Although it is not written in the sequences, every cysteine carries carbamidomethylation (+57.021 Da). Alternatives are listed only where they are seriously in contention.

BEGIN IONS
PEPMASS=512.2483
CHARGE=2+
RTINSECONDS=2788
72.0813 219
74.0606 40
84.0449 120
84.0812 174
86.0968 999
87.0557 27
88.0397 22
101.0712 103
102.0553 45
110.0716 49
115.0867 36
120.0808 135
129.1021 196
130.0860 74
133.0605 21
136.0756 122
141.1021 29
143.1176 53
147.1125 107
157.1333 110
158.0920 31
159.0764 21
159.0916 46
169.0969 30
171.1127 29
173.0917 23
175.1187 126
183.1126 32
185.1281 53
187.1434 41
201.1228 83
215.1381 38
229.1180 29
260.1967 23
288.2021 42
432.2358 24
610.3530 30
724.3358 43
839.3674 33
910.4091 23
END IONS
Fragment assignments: 84.04 (immonium E-H2O) | 86.10 (immonium L/I) | 88.04 (immonium D) | 102.06 (immonium E) | 136.08 (immonium Y) | 157.13 (a2) | 158.09 (y1-NH3) | 159.09 (immonium W) | 175.12 (y1) | 185.13 (b2) | 432.24 (y3) | 724.34 (y5) | 839.37 (y6) | 910.41 (y7)
Possible peptides: {"LADYEAWR": "99%"}
Modifications: none; Molecular formula: C47H66N12O14; Calculated monoisotopic mass: 1022.4821 Da; Mass error: -0.1 ppm; Explained intensity: 52%; Source protein: DUF5880 domain-containing protein (PANT1444_LOCUS17515, A0A7S0HWR1); Protein positions: 116-123; Observed mass: 1022.482 Da; Residues the ladder does not order: Y4-E5, A6-W7

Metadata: Taxon: Phaeocystis antarctica. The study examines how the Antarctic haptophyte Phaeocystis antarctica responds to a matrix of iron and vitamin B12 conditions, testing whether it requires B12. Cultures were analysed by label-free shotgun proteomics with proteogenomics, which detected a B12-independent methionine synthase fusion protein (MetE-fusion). The protein sample was treated with trypsin for digestion. Source instrument: Q Exactive.